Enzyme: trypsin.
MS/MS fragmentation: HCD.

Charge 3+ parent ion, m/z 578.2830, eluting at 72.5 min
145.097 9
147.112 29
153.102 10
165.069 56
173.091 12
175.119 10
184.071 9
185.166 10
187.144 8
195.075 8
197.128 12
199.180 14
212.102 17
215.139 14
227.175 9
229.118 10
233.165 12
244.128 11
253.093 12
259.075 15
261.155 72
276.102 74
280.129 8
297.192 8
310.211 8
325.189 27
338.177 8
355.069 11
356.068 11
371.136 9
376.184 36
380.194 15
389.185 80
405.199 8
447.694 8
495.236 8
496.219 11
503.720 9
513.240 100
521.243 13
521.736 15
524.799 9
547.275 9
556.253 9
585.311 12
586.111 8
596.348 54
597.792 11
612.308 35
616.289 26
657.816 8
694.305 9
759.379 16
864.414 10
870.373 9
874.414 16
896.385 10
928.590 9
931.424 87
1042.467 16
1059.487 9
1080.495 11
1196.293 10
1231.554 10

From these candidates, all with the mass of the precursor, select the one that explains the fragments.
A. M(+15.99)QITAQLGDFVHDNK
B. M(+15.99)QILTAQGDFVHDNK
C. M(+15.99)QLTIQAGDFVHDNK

Best fit: B
Matches among the b and y ions: 11 for A, 14 for B and 11 for C.

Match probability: 99%
Interpreted peaks: y1 at 147.112, y2 at 261.155, y3 at 376.184, y4 at 513.240, y5 at 612.308, y6 at 759.379, y6++ at 380.194, y7 at 874.414, y8 at 931.424, y9 at 1059.487, y11 at 1231.554, y11++ at 616.289, b2 at 276.102, b3 at 389.185, y2-NH3 at 244.128, y4-H2O at 495.236, y4-NH3 at 496.219, y9-NH3 at 1042.467, y9-H2O++ at 521.243, y9-NH3++ at 521.736, b2-CH4SO at 212.102, b2-NH3 at 259.075, b3-CH4SO at 325.189, b5-H2O at 585.311, internal-TA-CO at 145.097, internal-TA at 173.091, internal-LT-CO at 187.144, internal-LT-H2O at 197.128, internal-IL-CO at 199.180, internal-LT at 215.139, internal-IL at 227.175, internal-HD at 253.093